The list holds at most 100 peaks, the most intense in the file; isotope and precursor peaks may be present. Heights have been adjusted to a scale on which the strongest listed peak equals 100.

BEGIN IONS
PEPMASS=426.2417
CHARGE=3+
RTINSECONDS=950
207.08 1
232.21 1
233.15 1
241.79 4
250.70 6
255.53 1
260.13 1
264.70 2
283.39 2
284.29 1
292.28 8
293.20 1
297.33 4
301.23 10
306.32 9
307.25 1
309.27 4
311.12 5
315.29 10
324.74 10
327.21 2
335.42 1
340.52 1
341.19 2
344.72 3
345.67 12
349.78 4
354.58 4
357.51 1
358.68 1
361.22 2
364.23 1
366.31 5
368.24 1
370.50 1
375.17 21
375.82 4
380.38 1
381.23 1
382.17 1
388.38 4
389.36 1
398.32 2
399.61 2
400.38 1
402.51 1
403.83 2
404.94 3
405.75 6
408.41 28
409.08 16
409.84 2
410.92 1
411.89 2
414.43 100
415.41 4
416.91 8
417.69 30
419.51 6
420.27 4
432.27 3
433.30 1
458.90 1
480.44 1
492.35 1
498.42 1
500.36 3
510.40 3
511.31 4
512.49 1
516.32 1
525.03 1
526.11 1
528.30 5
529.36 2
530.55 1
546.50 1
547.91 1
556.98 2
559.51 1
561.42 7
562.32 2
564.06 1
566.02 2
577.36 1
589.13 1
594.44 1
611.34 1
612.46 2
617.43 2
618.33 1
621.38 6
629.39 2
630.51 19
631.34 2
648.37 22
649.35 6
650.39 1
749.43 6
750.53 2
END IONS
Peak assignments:
306.32: b6-H2O²⁺
315.29: b6²⁺
324.74: y6²⁺
361.22: y3
375.17: y7²⁺
414.43: b8-H2O²⁺
432.27: y4
433.30: y4+i
528.30: b5
529.36: b5+i
561.42: y5
562.32: y5+i
629.39: b6
648.37: y6
649.35: y6+i
749.43: y7
750.53: y7+i
Assignment: QKGTITSEATIK (confidence 99%)
Precursor error: -0.1 ppm
Bonds covered: 5 of 11
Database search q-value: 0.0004
Measured neutral mass: 1275.703 Da

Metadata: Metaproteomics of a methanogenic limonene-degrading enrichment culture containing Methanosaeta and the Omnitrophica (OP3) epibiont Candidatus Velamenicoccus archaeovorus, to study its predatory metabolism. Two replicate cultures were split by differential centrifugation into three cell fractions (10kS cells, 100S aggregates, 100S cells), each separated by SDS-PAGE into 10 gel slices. Sample conditions: run type: fraction series; organism: Methanosaeta and Candidatus Velamenicoccus archaeovorus (enrichment culture); material: cells; medium: methanogenic medium with limonene as carbon source; extract: 10 000 S pellet (10kS cells); fraction: gel slice 01. Cleavage enzyme: trypsin. Fragment spectra were generated by CID and measured on LTQ Orbitrap Velos. Expect fragment mass errors of up to 0.5 m/z.